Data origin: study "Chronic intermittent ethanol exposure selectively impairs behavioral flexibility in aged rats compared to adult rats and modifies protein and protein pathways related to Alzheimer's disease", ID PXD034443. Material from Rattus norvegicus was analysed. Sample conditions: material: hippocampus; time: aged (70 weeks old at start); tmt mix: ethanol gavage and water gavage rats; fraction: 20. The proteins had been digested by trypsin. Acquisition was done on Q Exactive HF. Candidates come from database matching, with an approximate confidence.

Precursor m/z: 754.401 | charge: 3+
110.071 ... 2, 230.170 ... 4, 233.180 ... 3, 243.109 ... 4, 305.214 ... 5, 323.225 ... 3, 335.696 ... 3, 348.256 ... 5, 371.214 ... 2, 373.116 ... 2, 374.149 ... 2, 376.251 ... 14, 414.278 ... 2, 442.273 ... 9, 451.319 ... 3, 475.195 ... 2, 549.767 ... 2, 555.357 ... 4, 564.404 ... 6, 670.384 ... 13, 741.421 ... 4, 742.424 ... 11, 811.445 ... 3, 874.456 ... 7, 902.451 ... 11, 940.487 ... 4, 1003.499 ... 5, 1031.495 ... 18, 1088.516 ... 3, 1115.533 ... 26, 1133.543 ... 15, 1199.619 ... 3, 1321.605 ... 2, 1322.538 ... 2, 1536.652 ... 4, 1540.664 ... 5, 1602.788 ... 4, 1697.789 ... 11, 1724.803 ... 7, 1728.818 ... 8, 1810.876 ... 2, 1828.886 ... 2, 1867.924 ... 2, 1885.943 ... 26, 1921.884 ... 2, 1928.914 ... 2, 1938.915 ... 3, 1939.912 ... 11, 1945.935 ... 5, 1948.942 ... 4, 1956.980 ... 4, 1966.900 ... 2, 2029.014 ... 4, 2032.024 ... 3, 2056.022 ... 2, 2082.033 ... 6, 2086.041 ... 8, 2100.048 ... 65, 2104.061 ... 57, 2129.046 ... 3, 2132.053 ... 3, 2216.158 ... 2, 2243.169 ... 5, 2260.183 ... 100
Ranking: unidentified
Precursor neutral mass: 2260.181 Da